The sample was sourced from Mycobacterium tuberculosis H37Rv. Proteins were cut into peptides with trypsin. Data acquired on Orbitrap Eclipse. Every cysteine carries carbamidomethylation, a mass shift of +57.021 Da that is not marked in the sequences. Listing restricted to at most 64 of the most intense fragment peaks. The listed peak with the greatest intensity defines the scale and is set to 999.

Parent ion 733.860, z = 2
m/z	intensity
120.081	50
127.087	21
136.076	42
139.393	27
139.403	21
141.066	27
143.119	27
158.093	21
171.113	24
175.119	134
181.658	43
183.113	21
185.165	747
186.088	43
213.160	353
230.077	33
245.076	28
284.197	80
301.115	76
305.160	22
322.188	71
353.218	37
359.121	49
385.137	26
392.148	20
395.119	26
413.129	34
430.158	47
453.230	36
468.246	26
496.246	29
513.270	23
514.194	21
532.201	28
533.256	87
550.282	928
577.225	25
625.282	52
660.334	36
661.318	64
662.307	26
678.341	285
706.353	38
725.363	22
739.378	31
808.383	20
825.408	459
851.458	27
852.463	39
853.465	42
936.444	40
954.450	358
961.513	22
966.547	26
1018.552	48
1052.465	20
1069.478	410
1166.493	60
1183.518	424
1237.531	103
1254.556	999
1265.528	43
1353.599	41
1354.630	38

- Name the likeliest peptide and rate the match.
  LVANDEFQPMFR, probability 99%

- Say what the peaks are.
  1254.556  y_10
550.282  y_4
185.165  a_2
825.408  y_6
1183.518  y_9
1069.478  y_8
954.450  y_7
213.160  b_2
678.341  y_5
175.119  y_1
1237.531  y_10-NH3
533.256  y_4-NH3
284.197  b_3
301.115  AND internal
322.188  y_2
661.318  y_5-NH3
1166.493  y_9-NH3
625.282  b_6-NH3
120.081  Imm-F
359.121  NDE internal
430.158  ANDE internal
186.088  AN internal
936.444  y_7-H2O
453.230  y_3
230.077  ND internal
496.246  b_5-NH3
245.076  DE internal
143.119  VA-CO internal
171.113  VA internal
513.270  b_5
305.160  y_2-NH3
158.093  y_1-NH3
808.383  y_6-NH3
392.148  DEF internal

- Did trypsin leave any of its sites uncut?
  None present.

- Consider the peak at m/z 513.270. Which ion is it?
  The peak at m/z 513.270 is assigned to b_5, which represents the first 5 residues (LVAND), charge 1+.